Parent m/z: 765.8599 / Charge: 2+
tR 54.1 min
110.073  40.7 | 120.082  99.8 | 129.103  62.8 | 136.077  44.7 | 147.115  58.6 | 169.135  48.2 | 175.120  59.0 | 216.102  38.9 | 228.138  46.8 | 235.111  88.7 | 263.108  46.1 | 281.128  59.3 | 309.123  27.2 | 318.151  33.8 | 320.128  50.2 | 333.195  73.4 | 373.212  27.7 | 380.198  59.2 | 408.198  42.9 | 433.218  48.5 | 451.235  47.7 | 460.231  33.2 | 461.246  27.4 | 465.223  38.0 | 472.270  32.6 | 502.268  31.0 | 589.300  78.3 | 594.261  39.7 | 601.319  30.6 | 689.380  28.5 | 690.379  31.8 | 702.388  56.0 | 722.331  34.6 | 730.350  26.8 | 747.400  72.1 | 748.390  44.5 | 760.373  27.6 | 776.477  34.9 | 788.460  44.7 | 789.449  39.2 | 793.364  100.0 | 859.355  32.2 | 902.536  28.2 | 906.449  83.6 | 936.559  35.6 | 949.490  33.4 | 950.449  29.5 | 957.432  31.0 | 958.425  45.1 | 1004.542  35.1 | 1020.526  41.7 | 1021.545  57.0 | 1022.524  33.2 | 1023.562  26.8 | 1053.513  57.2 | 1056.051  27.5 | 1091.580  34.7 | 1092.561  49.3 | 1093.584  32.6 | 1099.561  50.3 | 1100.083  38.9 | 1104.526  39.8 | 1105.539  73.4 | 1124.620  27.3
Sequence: DFNTFLAQEGC[+57.0215]TK
Assignment confidence: near certain, 99%
Alternative assignments: nothing close
Precursor error: +15.1 ppm | Bond coverage: 9 of 12 | Protein: Cysteine and histidine-rich domain-containing protein 1 (CHORDC1, Q9UHD1) | Species: Homo sapiens | Specificity: one end was not made by the enzyme | Order not shown by the fragments: D1-F2, N3-T4, C11-T12
Peak assignments:
147.12  y1
408.20  y3
465.22  y4
594.26  y5
722.33  y6
793.36  y7
906.45  y8
1053.51  y9
263.11  b2
129.10  y1-H2O
235.11  a2
120.08  immonium F

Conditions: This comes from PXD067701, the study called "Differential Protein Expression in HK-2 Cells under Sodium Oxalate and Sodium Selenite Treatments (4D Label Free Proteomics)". The sample originates from Homo sapiens. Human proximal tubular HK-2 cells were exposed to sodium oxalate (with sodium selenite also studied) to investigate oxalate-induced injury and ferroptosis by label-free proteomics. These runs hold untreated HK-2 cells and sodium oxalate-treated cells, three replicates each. Sample conditions: strain: HK-2; material: cells. Peptides were generated by digestion with trypsin. The instrument in this experiment was Q Exactive; ions were fragmented by HCD.